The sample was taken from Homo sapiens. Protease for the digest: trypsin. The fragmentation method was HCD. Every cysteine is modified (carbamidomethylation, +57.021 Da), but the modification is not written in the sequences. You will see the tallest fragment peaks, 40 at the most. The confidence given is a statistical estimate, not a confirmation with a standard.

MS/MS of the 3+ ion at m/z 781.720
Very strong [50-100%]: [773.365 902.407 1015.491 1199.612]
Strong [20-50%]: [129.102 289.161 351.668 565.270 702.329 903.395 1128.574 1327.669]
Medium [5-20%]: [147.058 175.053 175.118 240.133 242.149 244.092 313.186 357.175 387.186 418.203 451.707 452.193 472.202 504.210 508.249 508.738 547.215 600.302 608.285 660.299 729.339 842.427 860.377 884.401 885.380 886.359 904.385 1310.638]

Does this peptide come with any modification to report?
Yes, this peptide carries carbamylation on the N-terminus.

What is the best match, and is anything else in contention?
[+43.0058]-MEKDLNELQALIEAHFENR
How sure: 99%

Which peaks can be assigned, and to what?
147.06 a1; 175.05 b1; 175.12 y1; 242.15 int LQ; 244.09 int NE; 289.16 y2; 313.19 int LQA; 351.67 y5^2; 357.18 int LNE; 387.19 y6^2; 418.20 y3; 451.71 y7^2; 452.19 b7^2; 472.20 int DLNE; 508.25 y8^2; 508.74 b8^2; 547.22 b4; 565.27 y4; 608.29 b10^2; 660.30 b5; 702.33 y5; 773.37 y6; 842.43 y14^2; 884.40 y7-H2O; 885.38 b7-H2O; 886.36 b7-NH3; 902.41 y7; 1015.49 y8; 1128.57 y9; 1199.61 y10; 1310.64 b11-H2O; 1327.67 y11

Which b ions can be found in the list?
b1, b4, b5, b7, b8 and b10.

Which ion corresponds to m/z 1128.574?
The peak at m/z 1128.574 belongs to y9, i.e. the last 9 residues (LIEAHFENR), charge 1+.

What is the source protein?
Troponin T, cardiac muscle (TNNT2, P45379), residues 105 to 123.

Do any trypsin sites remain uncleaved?
1 missed: after K3.